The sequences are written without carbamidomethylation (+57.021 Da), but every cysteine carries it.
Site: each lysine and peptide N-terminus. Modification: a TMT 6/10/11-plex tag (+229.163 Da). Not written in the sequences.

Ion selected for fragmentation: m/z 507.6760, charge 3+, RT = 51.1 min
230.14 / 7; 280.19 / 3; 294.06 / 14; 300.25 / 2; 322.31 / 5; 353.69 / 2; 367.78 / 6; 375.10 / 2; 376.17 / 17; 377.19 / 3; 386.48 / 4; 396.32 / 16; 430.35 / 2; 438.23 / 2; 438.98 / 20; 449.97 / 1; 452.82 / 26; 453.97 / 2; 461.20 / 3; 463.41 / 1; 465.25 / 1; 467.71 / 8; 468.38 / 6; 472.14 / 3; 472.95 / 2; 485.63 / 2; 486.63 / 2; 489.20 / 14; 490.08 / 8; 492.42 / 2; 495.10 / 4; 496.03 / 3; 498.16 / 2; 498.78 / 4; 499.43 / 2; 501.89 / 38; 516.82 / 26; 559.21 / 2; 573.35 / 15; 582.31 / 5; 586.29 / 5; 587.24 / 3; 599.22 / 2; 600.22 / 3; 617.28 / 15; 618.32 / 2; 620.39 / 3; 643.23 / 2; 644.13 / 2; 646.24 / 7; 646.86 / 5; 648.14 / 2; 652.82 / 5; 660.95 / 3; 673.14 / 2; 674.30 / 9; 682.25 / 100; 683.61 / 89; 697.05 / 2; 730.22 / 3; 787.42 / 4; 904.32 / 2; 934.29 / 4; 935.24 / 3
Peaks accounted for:
294.06,b1++
376.17,y1+
377.19,y1+ isotope
396.32,b3++
452.82,b4++
467.71,y6++
489.20,y2+
501.89,p-H2O+++
516.82,b5++
559.21,a1+
573.35,b6++
617.28,y3+
618.32,y3+ isotope
787.42,y5+
Peptide: KFGIQLK
Confidence: 99%
PTMs: only the fixed ones
Calculated mass: 1520.0059 Da
Precursor error: +0.2 ppm
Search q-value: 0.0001
Protein match: Melanoma-associated antigen D1 (Maged1, Q9QYH6)
Protein's organism: Mus musculus
Neutral mass: 1520.006 Da

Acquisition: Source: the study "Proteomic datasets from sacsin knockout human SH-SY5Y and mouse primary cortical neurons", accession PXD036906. Biological source: Mus musculus. The protease used was trypsin. Dissociation method: CID. Low-resolution MS/MS; allow 0.5 m/z on fragment masses.